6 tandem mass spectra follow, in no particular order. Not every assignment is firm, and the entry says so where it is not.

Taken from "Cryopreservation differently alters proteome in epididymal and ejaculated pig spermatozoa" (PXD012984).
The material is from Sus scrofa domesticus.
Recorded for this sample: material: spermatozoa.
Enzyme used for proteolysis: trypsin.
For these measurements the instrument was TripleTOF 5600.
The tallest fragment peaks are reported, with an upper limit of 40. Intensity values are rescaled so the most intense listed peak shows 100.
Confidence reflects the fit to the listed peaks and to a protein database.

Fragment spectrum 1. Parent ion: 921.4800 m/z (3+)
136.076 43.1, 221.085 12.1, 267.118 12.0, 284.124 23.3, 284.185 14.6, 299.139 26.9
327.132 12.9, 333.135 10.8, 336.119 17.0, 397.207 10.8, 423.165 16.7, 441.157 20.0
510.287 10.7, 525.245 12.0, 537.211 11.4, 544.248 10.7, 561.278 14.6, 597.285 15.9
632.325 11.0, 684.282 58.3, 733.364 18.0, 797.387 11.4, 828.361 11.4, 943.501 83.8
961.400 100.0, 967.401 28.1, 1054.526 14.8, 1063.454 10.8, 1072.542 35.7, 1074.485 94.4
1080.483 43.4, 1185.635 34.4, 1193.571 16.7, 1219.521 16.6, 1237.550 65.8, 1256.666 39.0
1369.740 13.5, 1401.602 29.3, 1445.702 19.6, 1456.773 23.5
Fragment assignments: 943.501 [y8]; 684.282 [b5]; 1080.483 [b9]; 136.076 [Y immonium]; 1256.666 [y11]; 1072.542 [y9]; 1185.635 [y10]; 967.401 [b8]; 1456.773 [y13]; 284.124 [internal PAD]; 733.364 [y6]; 1193.571 [b10]; 423.165 [b3]; 1054.526 [y9-H2O]; 561.278 [y4]; 1369.740 [y12]; 267.118 [a2]; 537.211 [b4]; 632.325 [y5]; 1063.454 [b9-NH3]; 397.207 [internal PADL]; 544.248 [y4-NH3]
Possible sequences:
1. M(+15.99)FQNFPADLLLSLAIEPLTANYHK (confidence 99%)
Calculated mass: 2761.4149 Da | Measured neutral mass: 2761.418 Da | Order not fixed by the main ion series: M1-Q3, P6-D8, P17-L18, N21-K24

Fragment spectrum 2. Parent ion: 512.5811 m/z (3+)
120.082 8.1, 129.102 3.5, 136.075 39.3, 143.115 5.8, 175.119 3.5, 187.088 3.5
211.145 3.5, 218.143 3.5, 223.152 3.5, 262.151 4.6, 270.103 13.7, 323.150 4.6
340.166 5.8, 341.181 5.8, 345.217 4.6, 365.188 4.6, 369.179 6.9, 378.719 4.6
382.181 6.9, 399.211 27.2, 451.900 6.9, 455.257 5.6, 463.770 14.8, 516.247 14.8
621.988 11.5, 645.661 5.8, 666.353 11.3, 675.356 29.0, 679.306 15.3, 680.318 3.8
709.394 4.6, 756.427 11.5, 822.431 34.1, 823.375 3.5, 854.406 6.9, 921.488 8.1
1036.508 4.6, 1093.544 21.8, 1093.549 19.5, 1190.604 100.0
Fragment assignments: 1190.604 [y10]; 136.075 [Y immonium]; 822.431 [y6]; 675.356 [y5]; 399.211 [y3]; 1093.544 [y9]; 679.306 [internal PGDVFY]; 516.247 [internal PGDVF]; 120.082 [F immonium]; 921.488 [y7]; 369.179 [internal PGDV]; 382.181 [y3-NH3]; 262.151 [y2]; 1036.508 [y8]; 175.119 [y1]
Possible sequences:
1. (-17.03)-QAYPGDVFYLHSR (confidence 99%)
Calculated mass: 1534.7205 Da | Measured neutral mass: 1534.721 Da | Order not fixed by the main ion series: Q1-Y3, Y9-L10

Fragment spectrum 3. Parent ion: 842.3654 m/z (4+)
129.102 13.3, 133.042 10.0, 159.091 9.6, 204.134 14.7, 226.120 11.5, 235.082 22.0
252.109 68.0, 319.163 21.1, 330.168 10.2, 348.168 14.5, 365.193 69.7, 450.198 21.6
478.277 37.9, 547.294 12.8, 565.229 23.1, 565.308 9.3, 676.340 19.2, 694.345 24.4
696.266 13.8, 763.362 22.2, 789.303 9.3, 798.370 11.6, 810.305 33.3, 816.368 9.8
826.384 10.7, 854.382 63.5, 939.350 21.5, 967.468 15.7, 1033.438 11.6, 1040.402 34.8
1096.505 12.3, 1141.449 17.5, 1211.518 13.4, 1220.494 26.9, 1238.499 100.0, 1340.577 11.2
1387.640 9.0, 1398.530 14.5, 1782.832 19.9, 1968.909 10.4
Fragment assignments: 1238.499 [y11]; 365.193 [b3]; 252.109 [b2]; 854.382 [b7]; 478.277 [b4]; 1040.402 [y9]; 810.305 [y7]; 1220.494 [y11-H2O]; 694.345 [b6]; 565.229 [y5]; 235.082 [b2-NH3]; 450.198 [y4]; 939.350 [y8]; 319.163 [y3]; 1782.832 [b15]; 676.340 [b6-H2O]; 1141.449 [y10]; 967.468 [b8]; 204.134 [y2]; 1398.530 [y12]; 348.168 [b3-NH3]; 696.266 [y6]; 129.102 [y1-H2O]; 547.294 [b5-H2O]; 1096.505 [b9]; 1340.577 [b11]; 826.384 [a7]; 1968.909 [b16]; 330.168 [internal ISE]; 133.042 [C(cam) immonium]; 159.091 [W immonium]; 565.308 [b5]
Possible sequences:
1. NHIISEC(+57.02)LEDESNKLWC(+57.02)PTTENMDMDGK (confidence 99%)
Calculated mass: 3365.4309 Da | Measured neutral mass: 3365.432 Da | Order not fixed by the main ion series: N1-H2, D10-E11, S12-L15, G27-K28

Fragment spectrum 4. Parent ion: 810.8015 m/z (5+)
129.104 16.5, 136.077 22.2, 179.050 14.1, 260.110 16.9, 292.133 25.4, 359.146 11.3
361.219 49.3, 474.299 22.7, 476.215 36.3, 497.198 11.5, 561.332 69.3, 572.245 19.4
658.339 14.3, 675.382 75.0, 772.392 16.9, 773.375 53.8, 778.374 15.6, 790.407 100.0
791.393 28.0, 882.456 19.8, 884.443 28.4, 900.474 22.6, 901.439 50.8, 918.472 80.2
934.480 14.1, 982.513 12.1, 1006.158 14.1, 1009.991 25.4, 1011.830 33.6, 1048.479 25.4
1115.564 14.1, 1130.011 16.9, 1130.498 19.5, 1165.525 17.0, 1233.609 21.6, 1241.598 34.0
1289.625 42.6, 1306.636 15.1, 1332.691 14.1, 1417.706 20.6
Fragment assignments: 790.407 [y7]; 918.472 [y8]; 675.382 [y6]; 561.332 [y5]; 773.375 [y7-NH3]; 901.439 [y8-NH3]; 361.219 [y3]; 1241.598 [b13]; 1011.830 [b28+++]; 1009.991 [b19++]; 474.299 [y4]; 136.077 [Y immonium]; 1233.609 [y11]; 772.392 [y7-H2O]; 658.339 [y6-NH3]; 1332.691 [y12]; 497.198 [b6-H2O]
Possible sequences:
1. GDSPASSKPVSIDYRTEIDKPSQMQVTDVQDNSISVR (confidence 90%)
Calculated mass: 4048.9648 Da | Measured neutral mass: 4048.971 Da | Order not fixed by the main ion series: G1-D13, Y14-D19, K20-Q25, T27-D28, S35-R37

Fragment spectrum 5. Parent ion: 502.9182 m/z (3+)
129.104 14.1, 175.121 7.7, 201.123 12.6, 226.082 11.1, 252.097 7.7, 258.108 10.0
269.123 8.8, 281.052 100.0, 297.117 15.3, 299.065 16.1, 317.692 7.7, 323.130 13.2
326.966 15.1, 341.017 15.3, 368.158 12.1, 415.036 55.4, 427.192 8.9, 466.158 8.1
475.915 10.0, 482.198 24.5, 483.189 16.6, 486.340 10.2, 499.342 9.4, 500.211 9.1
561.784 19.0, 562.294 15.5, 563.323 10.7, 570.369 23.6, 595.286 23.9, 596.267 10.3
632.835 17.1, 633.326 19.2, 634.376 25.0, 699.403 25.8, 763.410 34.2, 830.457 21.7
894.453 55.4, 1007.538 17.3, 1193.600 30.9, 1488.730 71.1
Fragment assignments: 894.453 [y7]; 763.410 [y6]; 1193.600 [y10]; 634.376 [y5]; 482.198 [b5-H2O]; 595.286 [b6-H2O]; 570.369 [y5-CH4SO]; 830.457 [y7-CH4SO]; 561.784 [y9++]; 1007.538 [y8]; 632.835 [y11++]; 483.189 [b5-NH3]; 297.117 [b3-NH3]; 368.158 [b4-NH3]; 226.082 [b2-NH3]; 563.323 [y4]; 596.267 [b6-NH3]; 258.108 [internal AAD]; 500.211 [b5]; 175.121 [y1]; 317.692 [y5++]
Possible sequences:
1. QNAADIMEAM(+15.99)LKR (confidence 99%)
Calculated mass: 1505.7330 Da | Measured neutral mass: 1505.733 Da | Order not fixed by the main ion series: Q1-N2, M10-K12

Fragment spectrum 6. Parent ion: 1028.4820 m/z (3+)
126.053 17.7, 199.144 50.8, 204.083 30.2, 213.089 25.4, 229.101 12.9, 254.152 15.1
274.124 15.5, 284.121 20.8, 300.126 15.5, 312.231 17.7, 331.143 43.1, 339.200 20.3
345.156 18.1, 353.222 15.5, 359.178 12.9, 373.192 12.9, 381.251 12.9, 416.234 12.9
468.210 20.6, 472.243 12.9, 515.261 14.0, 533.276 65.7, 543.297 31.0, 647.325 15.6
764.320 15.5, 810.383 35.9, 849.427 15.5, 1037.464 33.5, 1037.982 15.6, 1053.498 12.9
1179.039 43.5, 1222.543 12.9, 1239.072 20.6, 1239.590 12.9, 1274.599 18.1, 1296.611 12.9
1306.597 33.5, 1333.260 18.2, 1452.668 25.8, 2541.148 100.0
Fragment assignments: 2541.148 [y23]; 533.276 [y5]; 199.144 [b2]; 1179.039 [y21++]; 810.383 [y7]; 1037.464 [y18++]; 1306.597 [y24++]; 543.297 [b5]; 1452.668 [y13]; 213.089 [internal PD]; 468.210 [internal PSPDA]; 345.156 [internal IC(+57.02)A]; 1274.599 [y24-CH4SO++]; 312.231 [b3]; 647.325 [y6]; 274.124 [internal IC(+57.02)]; 515.261 [y5-H2O]; 1053.498 [y9]; 229.101 [internal PM]; 373.192 [internal VIC(+57.02)]; 1222.543 [y22++]; 1296.611 [y11]
Possible sequences:
1. VVIC(+57.02)APSPDAPMFVM(+15.99)GVNEKDYNPGTMK (confidence 55%)
2. VVIC(+57.02)APSPDAPM(+15.99)FVMGVNEKDYNPGTMK (confidence 35%)
The peaks do not settle the modification site.
Measured neutral mass: 3082.424 Da